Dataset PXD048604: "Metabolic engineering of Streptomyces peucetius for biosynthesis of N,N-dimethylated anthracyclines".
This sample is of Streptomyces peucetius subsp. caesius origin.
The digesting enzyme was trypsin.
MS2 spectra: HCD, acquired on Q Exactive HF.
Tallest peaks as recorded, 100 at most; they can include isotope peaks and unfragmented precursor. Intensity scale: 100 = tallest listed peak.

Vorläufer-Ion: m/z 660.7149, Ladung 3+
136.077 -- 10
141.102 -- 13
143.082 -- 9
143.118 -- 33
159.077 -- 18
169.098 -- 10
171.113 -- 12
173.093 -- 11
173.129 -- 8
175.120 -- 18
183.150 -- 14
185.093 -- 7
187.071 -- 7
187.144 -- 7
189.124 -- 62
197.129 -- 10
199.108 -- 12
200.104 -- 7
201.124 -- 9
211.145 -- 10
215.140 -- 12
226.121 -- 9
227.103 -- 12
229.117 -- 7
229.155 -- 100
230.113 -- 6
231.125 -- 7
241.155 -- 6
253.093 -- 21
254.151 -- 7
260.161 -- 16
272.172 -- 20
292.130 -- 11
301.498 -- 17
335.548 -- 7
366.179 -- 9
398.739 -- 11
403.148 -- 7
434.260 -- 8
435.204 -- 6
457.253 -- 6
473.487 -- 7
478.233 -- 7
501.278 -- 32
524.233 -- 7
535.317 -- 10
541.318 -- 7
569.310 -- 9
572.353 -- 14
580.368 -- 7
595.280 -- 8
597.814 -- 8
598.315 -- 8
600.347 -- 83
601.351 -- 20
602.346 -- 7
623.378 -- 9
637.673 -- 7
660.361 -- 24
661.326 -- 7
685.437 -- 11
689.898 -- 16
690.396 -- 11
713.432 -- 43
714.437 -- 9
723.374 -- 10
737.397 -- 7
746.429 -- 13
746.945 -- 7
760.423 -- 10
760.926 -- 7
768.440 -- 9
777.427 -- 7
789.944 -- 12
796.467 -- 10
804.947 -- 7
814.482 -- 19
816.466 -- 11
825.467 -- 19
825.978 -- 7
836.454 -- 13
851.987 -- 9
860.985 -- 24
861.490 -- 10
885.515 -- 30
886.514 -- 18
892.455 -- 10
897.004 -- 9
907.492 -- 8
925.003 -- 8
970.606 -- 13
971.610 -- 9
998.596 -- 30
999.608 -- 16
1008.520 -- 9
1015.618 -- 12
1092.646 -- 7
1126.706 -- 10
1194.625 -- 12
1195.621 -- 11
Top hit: TRATAVLTAIKHDLSAAAGL
Match probability: 99%
Chemical formula: C86H150N26O27
Calculated mass: 1979.1164 Da
Cleavages seen: 14 of 19
Observed mass: 1979.123 Da
Peak assignments:
* 189.124 = y2
* 260.161 = y3
* 602.346 = y7
* 501.278 = b5
* 600.347 = b6
* 713.432 = b7
* 814.482 = b8
* 885.515 = b9
* 998.596 = b10
* 1126.706 = b11
* 689.898 = b13++
* 746.429 = b14++
* 789.944 = b15++
* 825.467 = b16++
* 860.985 = b17++
* 925.003 = b19++
* 171.113 = y2-H2O
* 796.467 = b8-H2O
* 398.739 = b8-H2O++
* 434.260 = b9-H2O++
* 623.378 = b12-H2O++
* 816.466 = b16-H2O++
* 851.987 = b17-H2O++
* 572.353 = a6
* 685.437 = a7
* 970.606 = a10
* 200.104 = int. AAG
* 230.113 = int. SAA
* 366.179 = int. HDL
* 601.351 = b6 13C
* 690.396 = b13++ 13C
* 714.437 = b7 13C
* 861.490 = b17++ 13C
* 886.514 = b9 13C
* 971.610 = a10 13C
* 999.608 = b10 13C